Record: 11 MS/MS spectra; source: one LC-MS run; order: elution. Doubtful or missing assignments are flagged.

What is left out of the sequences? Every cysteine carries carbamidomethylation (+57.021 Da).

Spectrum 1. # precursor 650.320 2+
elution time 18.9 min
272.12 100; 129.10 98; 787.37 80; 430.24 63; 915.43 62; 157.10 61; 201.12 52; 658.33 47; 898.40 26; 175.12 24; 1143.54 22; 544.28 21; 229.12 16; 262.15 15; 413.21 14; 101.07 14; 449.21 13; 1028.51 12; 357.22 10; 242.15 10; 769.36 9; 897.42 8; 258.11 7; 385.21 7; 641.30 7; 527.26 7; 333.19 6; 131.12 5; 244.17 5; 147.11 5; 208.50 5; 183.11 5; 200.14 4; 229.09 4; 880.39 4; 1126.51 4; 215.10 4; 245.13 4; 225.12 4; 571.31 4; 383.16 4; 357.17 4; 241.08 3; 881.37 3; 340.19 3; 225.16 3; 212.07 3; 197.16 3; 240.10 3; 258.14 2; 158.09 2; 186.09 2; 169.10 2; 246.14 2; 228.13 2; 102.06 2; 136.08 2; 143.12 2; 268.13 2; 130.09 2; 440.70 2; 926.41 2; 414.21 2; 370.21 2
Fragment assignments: none
Best hit: no confident match
Neutral mass: 1298.625 Da

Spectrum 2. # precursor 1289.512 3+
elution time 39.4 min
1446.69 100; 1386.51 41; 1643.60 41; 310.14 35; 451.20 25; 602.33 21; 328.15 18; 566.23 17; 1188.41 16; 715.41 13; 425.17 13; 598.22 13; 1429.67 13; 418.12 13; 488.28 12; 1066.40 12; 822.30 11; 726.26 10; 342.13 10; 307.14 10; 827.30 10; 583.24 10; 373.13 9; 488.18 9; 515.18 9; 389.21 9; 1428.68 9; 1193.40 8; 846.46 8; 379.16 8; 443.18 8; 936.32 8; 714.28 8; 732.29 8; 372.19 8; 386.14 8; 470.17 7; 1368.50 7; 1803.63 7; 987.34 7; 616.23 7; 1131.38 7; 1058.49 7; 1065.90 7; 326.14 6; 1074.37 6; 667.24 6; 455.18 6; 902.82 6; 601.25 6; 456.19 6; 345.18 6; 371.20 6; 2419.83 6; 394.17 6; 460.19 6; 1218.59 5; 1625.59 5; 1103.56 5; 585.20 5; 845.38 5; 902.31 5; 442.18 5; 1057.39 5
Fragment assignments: none
Best hit: no peptide assigned
Neutral mass: 3865.514 Da

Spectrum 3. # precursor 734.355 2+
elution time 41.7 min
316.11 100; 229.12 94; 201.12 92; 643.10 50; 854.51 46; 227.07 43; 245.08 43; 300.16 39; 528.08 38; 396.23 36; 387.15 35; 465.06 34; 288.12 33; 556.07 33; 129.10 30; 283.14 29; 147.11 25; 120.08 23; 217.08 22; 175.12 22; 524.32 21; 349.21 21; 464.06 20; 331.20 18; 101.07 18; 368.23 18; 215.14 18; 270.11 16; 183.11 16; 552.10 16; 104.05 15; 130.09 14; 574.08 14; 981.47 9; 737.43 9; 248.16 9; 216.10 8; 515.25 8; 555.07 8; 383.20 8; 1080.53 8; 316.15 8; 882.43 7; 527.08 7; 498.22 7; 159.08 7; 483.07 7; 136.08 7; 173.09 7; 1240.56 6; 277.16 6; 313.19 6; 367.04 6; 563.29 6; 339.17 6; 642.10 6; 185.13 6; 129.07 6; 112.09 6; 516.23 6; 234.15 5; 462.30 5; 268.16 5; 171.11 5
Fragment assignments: none
Best hit: unassigned
Neutral mass: 1466.695 Da

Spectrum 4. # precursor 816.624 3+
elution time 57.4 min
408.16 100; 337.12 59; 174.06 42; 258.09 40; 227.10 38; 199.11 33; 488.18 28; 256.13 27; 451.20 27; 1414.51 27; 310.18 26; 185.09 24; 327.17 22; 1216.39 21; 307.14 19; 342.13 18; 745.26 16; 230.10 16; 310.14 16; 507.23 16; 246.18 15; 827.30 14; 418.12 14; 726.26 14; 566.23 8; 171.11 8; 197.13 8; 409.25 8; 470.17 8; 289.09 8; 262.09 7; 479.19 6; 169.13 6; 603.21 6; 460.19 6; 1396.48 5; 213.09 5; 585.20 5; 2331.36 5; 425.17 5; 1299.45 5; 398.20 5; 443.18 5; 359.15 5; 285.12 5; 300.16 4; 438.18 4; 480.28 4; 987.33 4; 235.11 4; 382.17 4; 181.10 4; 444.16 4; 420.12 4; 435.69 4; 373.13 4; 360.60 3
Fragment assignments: none
Best hit: no reliable match
Neutral mass: 2446.850 Da

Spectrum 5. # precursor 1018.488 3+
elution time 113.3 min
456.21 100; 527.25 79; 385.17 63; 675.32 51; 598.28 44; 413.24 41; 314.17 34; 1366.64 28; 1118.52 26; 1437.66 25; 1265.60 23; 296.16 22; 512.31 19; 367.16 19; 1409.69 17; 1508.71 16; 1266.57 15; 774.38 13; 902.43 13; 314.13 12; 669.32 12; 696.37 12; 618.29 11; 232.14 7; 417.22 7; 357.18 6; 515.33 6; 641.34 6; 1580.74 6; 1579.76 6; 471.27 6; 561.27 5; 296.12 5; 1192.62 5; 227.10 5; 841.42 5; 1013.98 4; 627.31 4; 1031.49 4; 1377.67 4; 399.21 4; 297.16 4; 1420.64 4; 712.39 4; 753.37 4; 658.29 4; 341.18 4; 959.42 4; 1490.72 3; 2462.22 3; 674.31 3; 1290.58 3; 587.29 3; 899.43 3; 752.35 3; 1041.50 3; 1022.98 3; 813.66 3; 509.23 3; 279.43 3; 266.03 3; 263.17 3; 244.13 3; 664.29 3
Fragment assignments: none
Best hit: none found
Neutral mass: 3052.442 Da

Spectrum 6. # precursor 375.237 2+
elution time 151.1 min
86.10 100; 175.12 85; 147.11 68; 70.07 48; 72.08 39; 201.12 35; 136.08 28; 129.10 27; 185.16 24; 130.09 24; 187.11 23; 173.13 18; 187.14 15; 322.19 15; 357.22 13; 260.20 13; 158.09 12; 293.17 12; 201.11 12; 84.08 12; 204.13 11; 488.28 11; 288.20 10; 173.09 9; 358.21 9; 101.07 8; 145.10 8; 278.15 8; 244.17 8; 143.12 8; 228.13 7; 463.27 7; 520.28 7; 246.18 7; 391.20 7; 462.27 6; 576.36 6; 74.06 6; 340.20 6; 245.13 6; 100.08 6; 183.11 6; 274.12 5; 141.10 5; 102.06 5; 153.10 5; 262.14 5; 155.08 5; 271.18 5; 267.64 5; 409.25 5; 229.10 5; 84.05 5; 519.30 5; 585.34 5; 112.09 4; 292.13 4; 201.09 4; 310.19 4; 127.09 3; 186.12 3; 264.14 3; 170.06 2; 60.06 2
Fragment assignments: V immonium (72.08), K-NH3 immonium (84.08), L/I immonium (86.10), y1-H2O (129.10), y1-NH3 (130.09), y1 (147.11), a2 (185.16), y2 (246.18), internal SGF-H2O (274.12), internal SGF (292.13), b4 (357.22), y5-H2O (519.30), y5-NH3 (520.28), b6-H2O (585.34)
Best hit: VISGFVK, 40% or anything else, 60%
Neutral mass: 748.459 Da

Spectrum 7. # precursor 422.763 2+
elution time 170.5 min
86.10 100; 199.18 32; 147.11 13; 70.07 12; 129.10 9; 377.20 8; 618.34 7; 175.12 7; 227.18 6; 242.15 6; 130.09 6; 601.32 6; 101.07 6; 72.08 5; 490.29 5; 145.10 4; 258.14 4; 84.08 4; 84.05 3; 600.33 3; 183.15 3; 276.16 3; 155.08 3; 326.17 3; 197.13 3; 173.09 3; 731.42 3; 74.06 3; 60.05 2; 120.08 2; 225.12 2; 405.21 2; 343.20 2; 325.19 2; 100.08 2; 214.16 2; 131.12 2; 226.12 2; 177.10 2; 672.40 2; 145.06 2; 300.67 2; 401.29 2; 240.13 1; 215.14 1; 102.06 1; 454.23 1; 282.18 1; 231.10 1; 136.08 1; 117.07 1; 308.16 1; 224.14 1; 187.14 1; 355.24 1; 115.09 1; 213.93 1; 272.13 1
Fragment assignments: T immonium (74.06), E-H2O immonium (84.05), K-NH3 immonium (84.08), L/I immonium (86.10), Q immonium (101.07), E immonium (102.06), y1-H2O (129.10), y1-NH3 (130.09), y1 (147.11), internal LT-CO (187.14), internal LT-H2O (197.13), a2 (199.18), internal LQ-CO (214.16), internal LT (215.14), b2 (227.18), internal TE (231.10), internal LQ (242.15), y2-H2O (258.14), y2 (276.16), y5-H2O²⁺ (300.67), internal QLT-H2O (325.19), internal QLT (343.20), b3 (355.24), y3 (377.20), y4 (490.29), y5-H2O (600.33), y5-NH3 (601.32), y5 (618.34), y6 (731.42)
Best hit: LLQLTEK, 95%
Calculated mass: 843.5066 Da
Neutral mass: 843.511 Da
Residues whose order the peaks leave open: none

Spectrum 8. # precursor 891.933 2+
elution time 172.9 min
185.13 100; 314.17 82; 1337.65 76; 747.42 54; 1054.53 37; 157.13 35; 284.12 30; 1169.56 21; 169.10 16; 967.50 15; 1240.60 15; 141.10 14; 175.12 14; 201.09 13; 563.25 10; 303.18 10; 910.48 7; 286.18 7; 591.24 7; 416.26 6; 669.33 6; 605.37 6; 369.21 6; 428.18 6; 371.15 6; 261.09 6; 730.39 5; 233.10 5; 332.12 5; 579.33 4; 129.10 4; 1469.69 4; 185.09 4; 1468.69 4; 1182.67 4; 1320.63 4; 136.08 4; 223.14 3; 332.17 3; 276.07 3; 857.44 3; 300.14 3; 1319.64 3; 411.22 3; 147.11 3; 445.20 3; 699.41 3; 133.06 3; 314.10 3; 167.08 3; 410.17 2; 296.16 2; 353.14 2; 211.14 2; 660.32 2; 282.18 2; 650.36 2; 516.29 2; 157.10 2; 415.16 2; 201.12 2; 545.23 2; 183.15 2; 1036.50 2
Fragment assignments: none
Best hit: unknown
Neutral mass: 1781.851 Da
Several fragments fit a peptide of similar m/z: LAEMPADSGYPAYLGAR (2+, m/z 891.43): y1 (175.12), b2 (185.13), y3 (303.18), b3 (314.17), y4 (416.26), y5 (579.33), y6 (650.36), y7 (747.42), y8 (910.48), y9 (967.50), y10 (1054.53), y11 (1169.56), y12 (1240.60), y13 (1337.65), y14 (1468.69)

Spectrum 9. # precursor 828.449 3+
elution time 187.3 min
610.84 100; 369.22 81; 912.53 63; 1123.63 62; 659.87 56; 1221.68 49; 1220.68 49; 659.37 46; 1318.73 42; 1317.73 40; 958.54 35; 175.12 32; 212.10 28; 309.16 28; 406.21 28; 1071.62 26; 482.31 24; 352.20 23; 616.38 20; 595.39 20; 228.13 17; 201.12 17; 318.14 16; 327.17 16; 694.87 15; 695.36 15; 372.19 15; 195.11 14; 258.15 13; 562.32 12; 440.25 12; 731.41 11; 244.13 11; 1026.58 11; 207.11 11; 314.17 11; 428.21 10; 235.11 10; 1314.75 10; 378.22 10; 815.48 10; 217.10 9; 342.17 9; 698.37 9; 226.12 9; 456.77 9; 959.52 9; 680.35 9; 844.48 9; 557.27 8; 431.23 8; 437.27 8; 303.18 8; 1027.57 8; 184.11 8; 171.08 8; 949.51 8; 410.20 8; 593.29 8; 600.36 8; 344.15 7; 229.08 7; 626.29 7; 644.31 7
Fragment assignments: none
Best hit: no confident match
Neutral mass: 2482.325 Da

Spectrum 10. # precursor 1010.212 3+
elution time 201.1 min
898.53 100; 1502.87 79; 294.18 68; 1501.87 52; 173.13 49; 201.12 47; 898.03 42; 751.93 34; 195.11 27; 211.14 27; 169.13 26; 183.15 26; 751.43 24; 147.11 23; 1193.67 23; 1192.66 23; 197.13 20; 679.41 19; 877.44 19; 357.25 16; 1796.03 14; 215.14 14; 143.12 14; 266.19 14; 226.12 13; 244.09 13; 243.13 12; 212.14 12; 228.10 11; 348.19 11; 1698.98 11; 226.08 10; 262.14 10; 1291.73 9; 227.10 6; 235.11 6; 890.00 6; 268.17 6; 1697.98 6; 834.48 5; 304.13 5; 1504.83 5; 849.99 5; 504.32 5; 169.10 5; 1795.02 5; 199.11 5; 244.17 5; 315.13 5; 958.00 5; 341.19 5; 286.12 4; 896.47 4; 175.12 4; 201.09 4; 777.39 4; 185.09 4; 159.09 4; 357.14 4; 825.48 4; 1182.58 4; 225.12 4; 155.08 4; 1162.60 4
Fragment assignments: y1 (147.11), W immonium (159.09), internal PPV (294.18), internal AEN (315.13), internal SLF (348.19), y3 (357.25), internal PPVPL (504.32), y6 (679.41), y13²⁺ (751.43), y13²⁺ isotope (751.93), y16²⁺ (898.03), y10 (1192.66), y10 isotope (1193.67), y11 (1291.73), y13 (1501.87), y13 isotope (1502.87), y15 (1697.98), y15 isotope (1698.98), y16 (1795.02)
Best hit: LRSLFSSAENEPPVPLVGNWRPPQPIK, 90%
Calculated mass: 3027.6294 Da
Neutral mass: 3027.614 Da
Residues whose order the peaks leave open: L1-E11, P13-V14, P15-L16, G18-R21, P22-Q24, P25-I26

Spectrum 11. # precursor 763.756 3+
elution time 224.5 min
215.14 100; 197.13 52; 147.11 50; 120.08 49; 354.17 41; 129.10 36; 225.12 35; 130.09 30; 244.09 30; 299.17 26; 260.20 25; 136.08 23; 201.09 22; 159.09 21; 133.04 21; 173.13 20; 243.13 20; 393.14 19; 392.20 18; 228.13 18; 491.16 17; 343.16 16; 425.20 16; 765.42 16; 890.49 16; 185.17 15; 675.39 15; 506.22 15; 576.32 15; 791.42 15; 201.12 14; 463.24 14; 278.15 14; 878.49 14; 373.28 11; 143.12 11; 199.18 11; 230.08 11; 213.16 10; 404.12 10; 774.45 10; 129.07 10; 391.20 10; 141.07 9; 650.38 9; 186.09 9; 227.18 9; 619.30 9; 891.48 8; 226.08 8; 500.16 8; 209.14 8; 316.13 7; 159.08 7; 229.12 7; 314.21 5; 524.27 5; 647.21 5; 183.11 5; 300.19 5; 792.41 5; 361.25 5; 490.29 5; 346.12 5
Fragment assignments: y1-H2O (129.10), y1-NH3 (130.09), C(cam) immonium (133.04), y1 (147.11), b2 (228.13), y2 (260.20), b3 (299.17), y3 (361.25), y4 (490.29), y7 (791.42), y8 (890.49)
Best hit: INALTAASEAACLIVSVDETIK, 85% or anything else, 15%
Calculated mass: 2288.1934 Da
Neutral mass: 2288.246 Da
Residues whose order the peaks leave open: I1-N2, L4-I14, S16-D18

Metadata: The material is from Felis catus. Sample conditions: material: brain tissue; health: healthy. Enzyme used for proteolysis: trypsin. The peptide ions were fragmented by HCD; the mass spectrometer was Q Exactive HF.